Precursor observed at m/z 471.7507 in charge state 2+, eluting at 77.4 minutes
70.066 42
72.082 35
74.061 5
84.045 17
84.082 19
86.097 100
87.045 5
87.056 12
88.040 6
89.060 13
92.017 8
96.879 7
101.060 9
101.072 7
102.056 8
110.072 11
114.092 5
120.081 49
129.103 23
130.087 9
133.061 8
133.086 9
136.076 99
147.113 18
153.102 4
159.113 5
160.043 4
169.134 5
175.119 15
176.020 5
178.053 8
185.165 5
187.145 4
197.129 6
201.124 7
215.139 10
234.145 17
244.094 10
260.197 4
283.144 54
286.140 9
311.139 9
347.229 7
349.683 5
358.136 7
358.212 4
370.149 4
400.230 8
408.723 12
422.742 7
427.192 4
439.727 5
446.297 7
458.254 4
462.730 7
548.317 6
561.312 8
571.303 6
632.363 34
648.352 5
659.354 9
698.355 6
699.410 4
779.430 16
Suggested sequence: YFADVISK
Match probability: 99%
Theoretical neutral mass: 941.4858 Da | Precursor error: +1.1 ppm | Share of listed intensity explained: 60% | Backbone bonds with an ion: 6 of 7 | Taxon: Saccharomyces cerevisiae | Residues the ladder does not order: A3-D4
Labelled peaks: 147.113 is y1, 234.145 is y2, 347.229 is y3, 446.297 is y4, 632.363 is y6, 779.430 is y7, 311.139 is b2, 129.103 is y1-H2O, 130.087 is y1-NH3, 215.139 is y4-NH3 2+, 283.144 is a2, 201.124 is int IS, 286.140 is int ADV, 72.082 is V immonium, 84.082 is K-NH3 immonium, 86.097 is L/I immonium, 88.040 is D immonium, 120.081 is F immonium, 136.076 is Y immonium

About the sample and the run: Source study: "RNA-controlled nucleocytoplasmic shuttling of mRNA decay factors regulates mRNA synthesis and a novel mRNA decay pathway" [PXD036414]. Material from Saccharomyces cerevisiae was analysed. Sample details: treatment: anti-FLAG pull-down (bait Xrn1-FLAG); extract: SDS-PAGE in-gel tryptic digest. The protease used was trypsin. These are HCD spectra acquired on Q Exactive.